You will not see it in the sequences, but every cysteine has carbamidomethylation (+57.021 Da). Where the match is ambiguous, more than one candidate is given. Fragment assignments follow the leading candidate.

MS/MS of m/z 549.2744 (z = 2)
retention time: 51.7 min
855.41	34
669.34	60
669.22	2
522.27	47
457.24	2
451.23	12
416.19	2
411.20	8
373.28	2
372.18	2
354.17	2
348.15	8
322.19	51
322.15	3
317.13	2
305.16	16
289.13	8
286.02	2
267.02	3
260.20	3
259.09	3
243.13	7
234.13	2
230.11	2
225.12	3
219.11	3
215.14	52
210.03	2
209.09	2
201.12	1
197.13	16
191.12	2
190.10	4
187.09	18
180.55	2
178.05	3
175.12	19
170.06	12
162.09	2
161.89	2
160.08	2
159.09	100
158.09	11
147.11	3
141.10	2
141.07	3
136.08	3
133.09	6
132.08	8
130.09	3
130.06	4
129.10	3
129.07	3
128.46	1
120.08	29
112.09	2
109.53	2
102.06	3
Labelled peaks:
y1 175.12
y2 322.19
y3 451.23
y4 522.27
y5 669.34
y6 855.41
b2 243.13
y1-NH3 158.09
y2-NH3 305.16
b2-H2O 225.12
b3-H2O 411.20
a1 102.06
a2 215.14
internal-FA-CO 191.12
internal-FA 219.11
internal-FAE 348.15
R-NH3 immonium 112.09
F immonium 120.08
W immonium 159.09
Plausible peptides:
1) ELWFAEFR - confident, 99%
Elemental formula: C54H72N12O13; Error: +0.1 ppm; Share of listed intensity explained: 76%; Cleavages seen: 6 of 7; Species: Homo sapiens; Measured neutral mass: 1096.534 Da; Residues the ladder does not order: E1-L2

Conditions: Species of origin: Homo sapiens. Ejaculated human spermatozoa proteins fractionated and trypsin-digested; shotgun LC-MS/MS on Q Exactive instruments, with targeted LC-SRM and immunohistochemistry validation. enzyme=trypsin. Fragmented by HCD.